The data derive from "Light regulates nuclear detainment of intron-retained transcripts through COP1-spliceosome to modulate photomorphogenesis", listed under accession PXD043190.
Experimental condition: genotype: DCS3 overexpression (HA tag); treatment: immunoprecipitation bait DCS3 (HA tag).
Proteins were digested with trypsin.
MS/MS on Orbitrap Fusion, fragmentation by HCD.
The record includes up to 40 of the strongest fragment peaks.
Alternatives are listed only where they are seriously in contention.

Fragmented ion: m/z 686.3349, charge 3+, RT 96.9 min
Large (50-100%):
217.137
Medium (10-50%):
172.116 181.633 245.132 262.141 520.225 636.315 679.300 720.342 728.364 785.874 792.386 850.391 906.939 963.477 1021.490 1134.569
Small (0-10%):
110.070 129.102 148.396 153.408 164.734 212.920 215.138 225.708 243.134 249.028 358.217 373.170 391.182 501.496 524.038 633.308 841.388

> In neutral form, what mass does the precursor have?
First m/z − 1.00728, then × 3: 2055.983 Da.

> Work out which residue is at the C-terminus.
Lysine [K].

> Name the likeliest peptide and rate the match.
MLLEDPSHIGMISLEEDK, 0.95

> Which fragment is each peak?
262.141  y2
391.182  y3
520.225  y4
633.308  y5
720.342  y6
1021.490  y9
1134.569  y10
636.315  y11++
728.364  y13++
785.874  y14++
850.391  y15++
906.939  y16++
963.477  y17++
245.132  b2
358.217  b3
129.102  y1-H2O
373.170  y3-H2O
841.388  y15-H2O++
217.137  a2
215.138  int LE-CO
243.134  int LE
110.070  imm. H

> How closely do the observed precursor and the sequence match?
That is an error of -1.4 ppm, since the calculated m/z is 686.3358.

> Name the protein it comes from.
Alkaline/neutral invertase CINV1 (CINV1, Q9LQF2), residues 519 to 536 (other genes whose proteins hold it: 4).

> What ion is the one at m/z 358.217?
m/z 358.217 is b3: the first 3 residues (MLL), charge 1+.

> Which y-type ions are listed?
y2, y3, y4, y5, y6, y9, y10, y11, y13, y14, y15, y16 and y17.